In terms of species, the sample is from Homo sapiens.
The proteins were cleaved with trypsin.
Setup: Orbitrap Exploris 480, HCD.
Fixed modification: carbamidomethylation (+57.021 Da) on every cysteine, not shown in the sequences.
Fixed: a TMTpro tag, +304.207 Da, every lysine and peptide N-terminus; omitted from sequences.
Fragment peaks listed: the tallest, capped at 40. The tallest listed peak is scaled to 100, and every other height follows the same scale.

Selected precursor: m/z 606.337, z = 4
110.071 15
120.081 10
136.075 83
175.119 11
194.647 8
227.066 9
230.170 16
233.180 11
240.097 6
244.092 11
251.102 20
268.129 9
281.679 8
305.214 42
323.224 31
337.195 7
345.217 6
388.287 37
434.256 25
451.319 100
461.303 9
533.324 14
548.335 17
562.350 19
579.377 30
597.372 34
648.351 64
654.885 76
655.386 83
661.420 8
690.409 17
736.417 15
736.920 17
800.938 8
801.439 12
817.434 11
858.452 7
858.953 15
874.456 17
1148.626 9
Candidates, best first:
  EVDLKDYEDQQK 99%
Calculated mass: 2421.3209 Da; Protein: Fibrinogen alpha chain (FGA, P02671); Residues: 191-202; Organism: Homo sapiens; Measured neutral mass: 2421.319 Da
Peak identities: 136.08 [Imm-Y], 244.09 [int. DQ], 281.68 [y2-NH3 2+], 305.21 [intact tag], 434.26 [b1], 451.32 [y1], 533.32 [b2], 548.34 [int. KD], 562.35 [y2-NH3], 579.38 [y2], 597.37 [b5 2+], 648.35 [b3], 654.89 [b6 2+], 655.39 [b6 2+ isotope], 661.42 [int. DLK], 690.41 [y3-NH3], 736.42 [b7 2+], 736.92 [b7 2+ isotope], 800.94 [b8 2+], 801.44 [b8 2+ isotope], 858.45 [b9 2+], 858.95 [b9 2+ isotope]